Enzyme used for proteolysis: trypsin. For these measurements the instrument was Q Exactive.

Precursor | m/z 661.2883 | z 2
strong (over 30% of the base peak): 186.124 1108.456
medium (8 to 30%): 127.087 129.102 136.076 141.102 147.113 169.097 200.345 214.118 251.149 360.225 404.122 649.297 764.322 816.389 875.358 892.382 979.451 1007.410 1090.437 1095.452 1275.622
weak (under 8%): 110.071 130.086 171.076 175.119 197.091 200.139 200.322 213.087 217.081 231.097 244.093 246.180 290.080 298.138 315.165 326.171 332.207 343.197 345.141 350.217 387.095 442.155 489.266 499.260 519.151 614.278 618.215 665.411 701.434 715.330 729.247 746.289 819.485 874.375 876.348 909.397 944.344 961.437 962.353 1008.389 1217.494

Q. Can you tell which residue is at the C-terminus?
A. Lysine, K.

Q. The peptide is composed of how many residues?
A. A total of 11 residues.

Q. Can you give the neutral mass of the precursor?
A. A neutral mass of 1320.562 Da follows from (m/z − 1.00728) × 2.

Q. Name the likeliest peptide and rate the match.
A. NVTDQDC[+57.0215]ENVK
Confidence: 0.99

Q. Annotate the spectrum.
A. [(147.113, "y1 +K"), (246.180, "y2 +V"), (360.225, "y3 +N"), (489.266, "y4 +E"), (649.297, "y5 +C[+57.0215]"), (764.322, "y6 +D"), (892.382, "y7 +Q"), (1007.410, "y8 +D"), (1108.456, "y9 +T"), (214.118, "b2 +NV"), (315.165, "b3 +T"), (962.353, "b8"), (129.102, "y1-H2O"), (130.086, "y1-NH3"), (343.197, "y3-NH3"), (874.375, "y7-H2O"), (875.358, "y7-NH3"), (1090.437, "y9-H2O"), (197.091, "b2-NH3"), (298.138, "b3-NH3"), (944.344, "b8-H2O"), (186.124, "a2"), (217.081, "internal TD"), (244.093, "internal DQ"), (290.080, "internal C[+57.0215]E"), (345.141, "internal TDQ"), (404.122, "internal QDC[+57.0215]"), (519.151, "internal DQDC[+57.0215]")]

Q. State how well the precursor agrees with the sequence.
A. Referenced to the computed m/z of 661.2881, the error is +0.3 ppm.